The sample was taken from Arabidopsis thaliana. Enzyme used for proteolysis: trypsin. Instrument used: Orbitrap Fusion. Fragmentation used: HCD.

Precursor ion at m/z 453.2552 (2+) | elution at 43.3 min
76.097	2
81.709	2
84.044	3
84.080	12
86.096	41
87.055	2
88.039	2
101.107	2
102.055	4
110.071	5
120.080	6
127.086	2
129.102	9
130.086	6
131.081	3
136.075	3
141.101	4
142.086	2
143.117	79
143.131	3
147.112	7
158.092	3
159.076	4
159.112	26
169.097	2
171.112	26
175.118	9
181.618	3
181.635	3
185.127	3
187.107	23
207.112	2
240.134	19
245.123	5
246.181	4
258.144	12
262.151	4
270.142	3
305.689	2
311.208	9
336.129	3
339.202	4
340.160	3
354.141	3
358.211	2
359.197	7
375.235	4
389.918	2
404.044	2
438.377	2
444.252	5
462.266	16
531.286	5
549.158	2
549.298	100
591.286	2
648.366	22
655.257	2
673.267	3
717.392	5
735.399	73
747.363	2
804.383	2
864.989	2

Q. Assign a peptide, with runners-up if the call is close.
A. GLSVSSLSR, firm, 99%

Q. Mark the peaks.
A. 86.096 (L/I immonium), 143.117 (a2), 158.092 (y1-NH3), 159.112 (internal SV-CO), 169.097 (internal SV-H2O), 171.112 (b2), 175.118 (y1), 187.107 (internal SV), 240.134 (b3-H2O), 245.123 (y2-NH3), 258.144 (b3), 262.151 (y2), 339.202 (b4-H2O), 358.211 (y3-NH3), 359.197 (y7-H2O++), 375.235 (y3), 462.266 (y4), 549.298 (y5), 648.366 (y6), 717.392 (y7-H2O), 735.399 (y7)

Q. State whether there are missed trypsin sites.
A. No missed cleavages.